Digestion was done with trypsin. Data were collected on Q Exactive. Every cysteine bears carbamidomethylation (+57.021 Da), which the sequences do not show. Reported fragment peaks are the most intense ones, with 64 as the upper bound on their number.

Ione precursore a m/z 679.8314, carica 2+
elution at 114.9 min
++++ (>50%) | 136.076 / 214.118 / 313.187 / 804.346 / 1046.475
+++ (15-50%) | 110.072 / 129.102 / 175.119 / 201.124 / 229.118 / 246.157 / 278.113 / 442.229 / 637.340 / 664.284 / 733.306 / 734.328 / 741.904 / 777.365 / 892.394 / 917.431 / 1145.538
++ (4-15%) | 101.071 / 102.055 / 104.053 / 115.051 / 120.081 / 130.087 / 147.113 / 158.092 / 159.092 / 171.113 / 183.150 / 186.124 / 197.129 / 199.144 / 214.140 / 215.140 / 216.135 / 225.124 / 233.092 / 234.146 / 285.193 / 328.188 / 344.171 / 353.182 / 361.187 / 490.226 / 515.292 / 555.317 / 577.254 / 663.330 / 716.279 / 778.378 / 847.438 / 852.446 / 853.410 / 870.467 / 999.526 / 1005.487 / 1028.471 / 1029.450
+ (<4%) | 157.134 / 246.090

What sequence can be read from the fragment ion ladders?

The precursor at m/z 679.8314, charge 2+, has a neutral mass of 1357.648 Da.

y ions in order from the C-terminus, measured from water plus a proton (19.018):
y1 175.119: +156.101 = R
y2 246.157: +71.038 = A
y3 361.187: +115.030 = D
y4 490.226: +129.039 = E
y6 733.306: +243.080 = maybe D + Q, or E + N; order not shown
y7 804.346: +71.040 = A
y8 917.431: +113.085 = L/I
y9 1046.475: +129.044 = E
y10 1145.538: +99.063 = V
Difference between MH+ and the last y ion: 213.12 = maybe G + R, or N + V; order not shown

b ions, from the N-terminus, starting at a proton (1.007):
b? 115.051: +114.044 = tentatively N, or G + G
b? 214.118: +99.067 = V
b? 313.187: +99.069 = V
b? 442.229: +129.042 = E
b? 555.317: +113.088 = L/I

Together the steps give [114.044]VVELA[243.080]EDAR, with each open stretch written as its mass. L stands for leucine or isoleucine, which have the same mass.

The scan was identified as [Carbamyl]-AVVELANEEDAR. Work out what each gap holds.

114.044 Da is [Carbamyl]-A, whose residues add up to 114.043.
243.080 Da is NE, whose residues add up to 243.086.
The whole peptide comes to 1357.647 Da, against 1357.648 measured.

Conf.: fairly high, 90%
Peak identities: 102.055 is imm. E, 115.051 is b1+, 158.092 is y1-NH3+, 175.119 is y1+, 186.124 is a2+, 199.144 is int VV, 201.124 is int VE-CO, 214.118 is b2+, 229.118 is int VE, 246.157 is y2+, 285.193 is a3+, 313.187 is b3+, 328.188 is int VVE, 361.187 is y3+, 442.229 is b4+, 490.226 is y4+, 555.317 is b5+, 716.279 is y6-NH3+, 733.306 is y6+, 804.346 is y7+, 917.431 is y8+, 1028.471 is y9-H2O+, 1029.450 is y9-NH3+, 1046.475 is y9+, 1145.538 is y10+